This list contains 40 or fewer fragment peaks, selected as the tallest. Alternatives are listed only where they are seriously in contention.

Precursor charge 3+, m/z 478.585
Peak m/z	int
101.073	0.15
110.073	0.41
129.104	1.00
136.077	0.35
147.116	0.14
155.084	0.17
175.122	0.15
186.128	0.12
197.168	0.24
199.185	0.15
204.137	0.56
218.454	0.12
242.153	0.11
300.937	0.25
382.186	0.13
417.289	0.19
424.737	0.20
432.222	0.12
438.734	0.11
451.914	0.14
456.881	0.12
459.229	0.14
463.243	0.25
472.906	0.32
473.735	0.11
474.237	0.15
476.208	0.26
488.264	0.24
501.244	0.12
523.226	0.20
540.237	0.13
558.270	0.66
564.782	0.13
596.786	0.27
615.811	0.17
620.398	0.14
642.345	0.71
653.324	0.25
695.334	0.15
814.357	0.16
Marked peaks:
147.116  y1
204.137  y2
523.226  y5
814.357  y7
476.208  y8^2
540.237  y9^2
596.786  y10^2
653.324  y11^2
620.398  b5
615.811  b10^2
129.104  y1-H2O
186.128  y2-H2O
459.229  y5-CH4SO
564.782  y10-CH4SO^2
472.906  precursor-NH3^3
101.073  Q immonium
110.073  H immonium
136.077  Y immonium
Candidate: KIIQHYQGM[Oxidation]DGK, confident, 99%
Modifications: oxidation on M9
Calculated monoisotopic mass: 1432.7133 Da
Intensity explained: 52%
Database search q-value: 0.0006
Source protein: Glutamine--fructose-6-phosphate aminotransferase [isomerizing] (glmS, A0AAW9JYT9)
Residues whose order the peaks leave open: Y6-Q7, G8-D10

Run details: Sample details: material: bacterial cells; medium: meat simulation medium; time: exponential growth phase. The proteins were cleaved with trypsin. Acquired on Q Exactive HF-X with HCD.